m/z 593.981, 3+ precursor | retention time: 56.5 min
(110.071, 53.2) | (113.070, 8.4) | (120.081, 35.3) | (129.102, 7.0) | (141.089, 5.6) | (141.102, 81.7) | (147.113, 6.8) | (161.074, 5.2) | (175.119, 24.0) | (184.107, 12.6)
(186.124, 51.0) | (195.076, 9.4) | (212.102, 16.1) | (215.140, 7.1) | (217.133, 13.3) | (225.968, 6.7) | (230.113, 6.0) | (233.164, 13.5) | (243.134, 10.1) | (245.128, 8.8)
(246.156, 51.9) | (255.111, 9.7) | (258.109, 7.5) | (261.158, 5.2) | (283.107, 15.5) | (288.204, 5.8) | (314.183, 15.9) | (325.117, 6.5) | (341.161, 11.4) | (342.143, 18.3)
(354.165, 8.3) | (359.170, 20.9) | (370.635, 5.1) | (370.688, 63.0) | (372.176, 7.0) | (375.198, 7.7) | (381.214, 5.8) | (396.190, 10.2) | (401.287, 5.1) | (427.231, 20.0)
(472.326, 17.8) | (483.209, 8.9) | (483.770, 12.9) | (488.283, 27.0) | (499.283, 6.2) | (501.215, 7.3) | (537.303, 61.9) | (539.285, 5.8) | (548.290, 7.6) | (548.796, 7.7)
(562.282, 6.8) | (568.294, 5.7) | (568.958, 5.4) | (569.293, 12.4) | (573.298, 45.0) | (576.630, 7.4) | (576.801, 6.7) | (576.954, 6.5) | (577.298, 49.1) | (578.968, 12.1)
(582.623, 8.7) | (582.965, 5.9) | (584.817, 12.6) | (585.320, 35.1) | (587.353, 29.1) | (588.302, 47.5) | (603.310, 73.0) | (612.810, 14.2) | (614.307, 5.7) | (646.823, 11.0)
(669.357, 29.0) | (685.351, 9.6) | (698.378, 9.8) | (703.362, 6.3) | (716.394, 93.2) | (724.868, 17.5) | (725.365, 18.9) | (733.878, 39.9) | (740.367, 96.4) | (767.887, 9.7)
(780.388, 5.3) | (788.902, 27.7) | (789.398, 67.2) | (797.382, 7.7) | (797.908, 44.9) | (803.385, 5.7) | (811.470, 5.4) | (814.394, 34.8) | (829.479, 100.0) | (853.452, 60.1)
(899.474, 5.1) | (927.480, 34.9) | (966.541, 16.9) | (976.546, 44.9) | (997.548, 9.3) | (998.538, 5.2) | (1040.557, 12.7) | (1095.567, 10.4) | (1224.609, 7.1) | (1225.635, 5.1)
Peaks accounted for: 175.12: y1 +R, 246.16: y2 +A, 375.20: y3 +E, 488.28: y4 +L, 603.31: y5 +D, 740.37: y6 +H, 370.69: y6^2, 853.45: y7 +L, 427.23: y7^2, 966.54: y8 +I, 483.77: y8^2, 1095.57: y9 +E, 548.29: y9^2, 1224.61: y10 +E, 612.81: y10^2, 669.36: y11^2 +L, 733.88: y12^2 +E, 797.91: y13^2 +Q, 186.12: b1 +(cam)-K, 314.18: b2 +Q, 685.35: b5 +ELE, 814.39: b6 +E, 927.48: b7 +I, 1040.56: b8 +L, 646.82: b10^2 +HD, 703.36: b11^2 +L, 767.89: b12^2 +E, 724.87: y12-18^2, 725.37: y12-17^2, 788.90: y13-18^2, 789.40: y13-17^2, 539.29: b4-17, 588.30: parent-17^3, 215.14: EL-28 internal, 230.11: QE-28 internal, 243.13: EL internal, 258.11: QE internal, 354.17: ELE-18 internal, 372.18: ELE internal, 501.22: ELEE internal, 110.07: immonium H, 548.80: y9^2 iso1
Candidate: (cam)-KQELEEILHDLEAR
Confidence: 50%
Also possible: K(cam)QELEEILHDLEAR (confidence 40%)
Observed mass: 1778.921 Da

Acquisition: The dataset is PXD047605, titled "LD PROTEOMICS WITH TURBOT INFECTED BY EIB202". Sample species: Scophthalmus maximus. Protease for the digest: trypsin. Instrument: Q Exactive HF; fragmentation: HCD.